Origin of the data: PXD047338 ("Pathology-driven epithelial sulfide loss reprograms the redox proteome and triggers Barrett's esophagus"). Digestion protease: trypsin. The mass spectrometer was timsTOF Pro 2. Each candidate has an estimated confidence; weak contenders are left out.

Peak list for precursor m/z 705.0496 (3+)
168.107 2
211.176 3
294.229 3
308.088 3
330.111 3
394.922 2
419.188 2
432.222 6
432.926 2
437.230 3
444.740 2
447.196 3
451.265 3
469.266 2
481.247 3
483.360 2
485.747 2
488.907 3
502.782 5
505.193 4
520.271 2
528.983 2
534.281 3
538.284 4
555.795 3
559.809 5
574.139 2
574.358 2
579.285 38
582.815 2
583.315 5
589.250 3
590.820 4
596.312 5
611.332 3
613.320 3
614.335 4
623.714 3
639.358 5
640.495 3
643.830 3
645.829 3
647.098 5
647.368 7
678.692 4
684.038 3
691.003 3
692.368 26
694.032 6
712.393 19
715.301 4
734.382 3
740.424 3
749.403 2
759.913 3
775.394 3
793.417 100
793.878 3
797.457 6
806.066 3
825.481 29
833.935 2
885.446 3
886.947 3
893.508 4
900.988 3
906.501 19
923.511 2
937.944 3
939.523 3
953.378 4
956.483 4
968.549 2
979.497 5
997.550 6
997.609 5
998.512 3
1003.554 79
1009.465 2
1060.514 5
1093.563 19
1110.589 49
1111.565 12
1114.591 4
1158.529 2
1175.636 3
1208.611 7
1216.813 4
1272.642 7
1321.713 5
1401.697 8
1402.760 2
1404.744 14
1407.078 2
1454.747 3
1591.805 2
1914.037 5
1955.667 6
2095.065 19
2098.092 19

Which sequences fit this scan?
1. AENGKLVINGNPITIFQER (confidence 99%)

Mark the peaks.
| m/z | ion |
|---|---|
| 432.22 | y3+ |
| 555.80 | b11++ |
| 579.29 | y4+ |
| 613.32 | b6+ |
| 692.37 | y5+ |
| 712.39 | b7+ |
| 793.42 | y6+ |
| 825.48 | b8+ |
| 906.50 | y7+ |
| 939.52 | b9+ |
| 1003.55 | y8+ |
| 1093.56 | b11-NH3+ |
| 1110.59 | b11+ |
| 1404.74 | b14-NH3+ |

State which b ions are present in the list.
b6, b7, b8, b9 and b11.

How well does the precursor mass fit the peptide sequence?
Error in ppm: -2.7 (calculated m/z 705.0515).